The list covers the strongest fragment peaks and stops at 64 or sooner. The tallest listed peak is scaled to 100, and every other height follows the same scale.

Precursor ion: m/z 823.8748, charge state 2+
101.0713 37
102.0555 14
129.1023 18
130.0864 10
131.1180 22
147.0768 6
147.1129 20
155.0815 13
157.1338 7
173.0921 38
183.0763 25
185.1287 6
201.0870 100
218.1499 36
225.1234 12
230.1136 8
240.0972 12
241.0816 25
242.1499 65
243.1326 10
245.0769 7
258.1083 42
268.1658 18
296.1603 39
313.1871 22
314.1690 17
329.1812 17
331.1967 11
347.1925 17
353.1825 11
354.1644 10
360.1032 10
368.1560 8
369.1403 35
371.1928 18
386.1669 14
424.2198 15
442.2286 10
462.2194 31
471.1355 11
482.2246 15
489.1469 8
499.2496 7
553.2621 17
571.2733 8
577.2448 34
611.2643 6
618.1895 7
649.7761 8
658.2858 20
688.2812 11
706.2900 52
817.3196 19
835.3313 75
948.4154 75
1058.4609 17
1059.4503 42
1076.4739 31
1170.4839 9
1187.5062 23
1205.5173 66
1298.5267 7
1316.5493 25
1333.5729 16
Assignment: EALQEQLEEDDEAK (secure, 99%)
Mods: none; Formula: C67H107N17O31; Error: +1.9 ppm; Intensity explained: 86%; Bond coverage: 12 of 13; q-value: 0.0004; Measured neutral mass: 1645.735 Da; Residues whose order the peaks leave open: E1-A2
Peaks accounted for: y1 147.11; y2 218.15; y3 347.19; y4 462.22; y5 577.24; y6 706.29; y7 835.33; y8 948.42; y9 1076.47; y10 1205.52; y11 1333.57; b2 201.09; b3 314.17; b4 442.23; b5 571.27; y1-H2O 129.10; y1-NH3 130.09; y3-H2O 329.18; y6-H2O 688.28; y7-H2O 817.32; y9-H2O 1058.46; y9-NH3 1059.45; y10-H2O 1187.51; y11-NH3 1316.55; y11-H2O^2 658.29; b2-H2O 183.08; b3-H2O 296.16; b4-H2O 424.22; b5-H2O 553.26; a1 102.06; a2 173.09; internal AL-CO 157.13; internal AL 185.13; internal LE-H2O 225.12; internal QE-CO 230.11; internal QE-H2O 240.10; internal LQ 242.15; internal LE 243.13; internal ED 245.08; internal QE 258.11; internal ALQ 313.19; internal LQE-H2O 353.18; internal EDD 360.10; internal QEQ-H2O 368.16; internal LQE 371.19; internal QEQ 386.17; internal EEDD 489.15; internal LQEQ 499.25; imm Q 101.07

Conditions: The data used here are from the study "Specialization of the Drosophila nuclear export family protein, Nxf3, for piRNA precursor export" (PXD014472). This sample is of Drosophila melanogaster origin. Sample details: strain: w1118; material: ovary; genotype: wild type (control); time: 3-5 days old; treatment: Nxf3 immunoprecipitation; extract: anti-Nxf3 immunoprecipitate, on-bead trypsin digest. The proteins were cleaved with trypsin. Fragment spectra were generated by HCD and measured on Q Exactive HF.